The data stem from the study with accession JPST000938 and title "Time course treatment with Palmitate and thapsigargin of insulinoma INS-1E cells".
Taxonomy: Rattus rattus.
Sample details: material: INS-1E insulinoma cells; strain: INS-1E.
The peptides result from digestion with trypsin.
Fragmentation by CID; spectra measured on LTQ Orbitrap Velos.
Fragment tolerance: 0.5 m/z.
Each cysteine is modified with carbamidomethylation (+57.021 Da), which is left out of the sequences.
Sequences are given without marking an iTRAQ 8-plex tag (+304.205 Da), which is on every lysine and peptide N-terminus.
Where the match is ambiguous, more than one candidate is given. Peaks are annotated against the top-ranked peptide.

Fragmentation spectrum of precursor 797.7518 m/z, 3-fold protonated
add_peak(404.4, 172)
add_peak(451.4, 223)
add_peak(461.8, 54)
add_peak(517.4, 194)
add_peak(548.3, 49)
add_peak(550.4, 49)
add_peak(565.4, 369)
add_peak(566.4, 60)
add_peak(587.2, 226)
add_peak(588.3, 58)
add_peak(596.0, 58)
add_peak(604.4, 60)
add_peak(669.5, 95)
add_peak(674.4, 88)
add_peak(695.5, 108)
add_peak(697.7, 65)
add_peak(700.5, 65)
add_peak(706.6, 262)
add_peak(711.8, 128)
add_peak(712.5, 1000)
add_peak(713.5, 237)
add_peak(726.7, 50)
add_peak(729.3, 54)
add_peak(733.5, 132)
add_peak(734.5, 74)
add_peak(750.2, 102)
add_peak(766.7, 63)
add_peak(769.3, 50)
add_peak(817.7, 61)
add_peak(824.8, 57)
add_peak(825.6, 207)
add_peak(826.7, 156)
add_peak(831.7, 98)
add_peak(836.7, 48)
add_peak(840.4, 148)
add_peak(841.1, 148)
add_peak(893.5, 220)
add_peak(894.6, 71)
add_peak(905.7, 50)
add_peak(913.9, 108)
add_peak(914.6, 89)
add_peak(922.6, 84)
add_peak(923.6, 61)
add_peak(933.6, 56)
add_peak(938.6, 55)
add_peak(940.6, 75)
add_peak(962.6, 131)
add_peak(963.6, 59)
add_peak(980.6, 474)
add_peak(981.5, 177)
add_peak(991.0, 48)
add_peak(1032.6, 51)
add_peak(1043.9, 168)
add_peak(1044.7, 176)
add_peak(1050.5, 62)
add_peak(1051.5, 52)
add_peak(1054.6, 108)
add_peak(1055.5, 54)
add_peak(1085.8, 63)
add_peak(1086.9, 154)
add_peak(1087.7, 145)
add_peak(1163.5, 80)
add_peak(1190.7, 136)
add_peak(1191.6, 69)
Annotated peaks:
451.4 → y1
565.4 → y2
712.5 → y3
825.6 → y4
940.6 → y5
1054.6 → y6
706.6 → y9²⁺
750.2 → y10²⁺
404.4 → b1
517.4 → b2
604.4 → b3
733.5 → b4
893.5 → b5
980.6 → b6
1190.7 → b8
596.0 → b8²⁺
669.5 → b9²⁺
840.4 → b12²⁺
548.3 → y2-NH3
695.5 → y3-NH3
922.6 → y5-H2O
566.4 → y2 iso1
713.5 → y3 iso1
734.5 → b4 iso1
981.5 → b6 iso1
1055.5 → y6 iso1
1191.6 → b8 iso1
Proposed peptide: VLSECSPLM[+15.9949]NDIFNK - 0.99
Molecular formula: C90[13C]14H171N25[15N]2O32S2
Theoretical neutral mass: 2390.2435 Da
Error: -4.2 ppm
Intensity explained: 61%
Bonds covered: 13 of 14
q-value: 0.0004
Neutral mass: 2390.234 Da
Order taken from the database: P7-L8